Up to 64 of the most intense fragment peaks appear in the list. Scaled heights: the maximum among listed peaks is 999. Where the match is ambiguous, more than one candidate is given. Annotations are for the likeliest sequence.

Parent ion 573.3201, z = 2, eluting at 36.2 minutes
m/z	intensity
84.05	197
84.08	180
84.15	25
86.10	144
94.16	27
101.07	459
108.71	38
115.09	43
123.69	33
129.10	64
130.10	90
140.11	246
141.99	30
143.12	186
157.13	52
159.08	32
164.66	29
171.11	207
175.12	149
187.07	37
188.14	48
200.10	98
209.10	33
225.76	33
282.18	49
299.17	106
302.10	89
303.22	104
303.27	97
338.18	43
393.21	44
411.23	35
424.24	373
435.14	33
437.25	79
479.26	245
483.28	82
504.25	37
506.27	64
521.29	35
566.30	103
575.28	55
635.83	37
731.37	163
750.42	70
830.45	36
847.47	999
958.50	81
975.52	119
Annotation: [(84.05, "imm. E-H2O"), (101.07, "imm. Q"), (143.12, "a2"), (171.11, "b2"), (175.12, "y1"), (200.10, "AQ internal"), (282.18, "PK[Propionyl] internal"), (299.17, "b3"), (338.18, "y2"), (393.21, "PK[Propionyl]E-H2O internal"), (411.23, "PK[Propionyl]E internal"), (424.24, "y6++"), (437.25, "y3"), (479.26, "y7-H2O++"), (566.30, "y4"), (750.42, "y5"), (830.45, "y6-NH3"), (847.47, "y6"), (958.50, "y7-NH3"), (975.52, "y7")]
Possible identities:
1. VAQPK[Propionyl]EVYR, very likely
Molecular formula: C52H84N14O15
Calculated monoisotopic mass: 1144.6241 Da
Precursor error: +1.4 ppm
Cleavages seen: 7 of 8
Protein match: Heterogeneous nuclear ribonucleoprotein D-like (HNRNPDL, O14979)
Residues: 307-315
Protein's organism: Homo sapiens
Order taken from the database: V1-A2

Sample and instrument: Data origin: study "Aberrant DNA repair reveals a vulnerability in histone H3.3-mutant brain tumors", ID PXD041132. The sample was taken from Homo sapiens. Sample details: run type: blank. Proteins were digested with trypsin. Peptides were fragmented with HCD and the spectra were recorded on Q Exactive HF.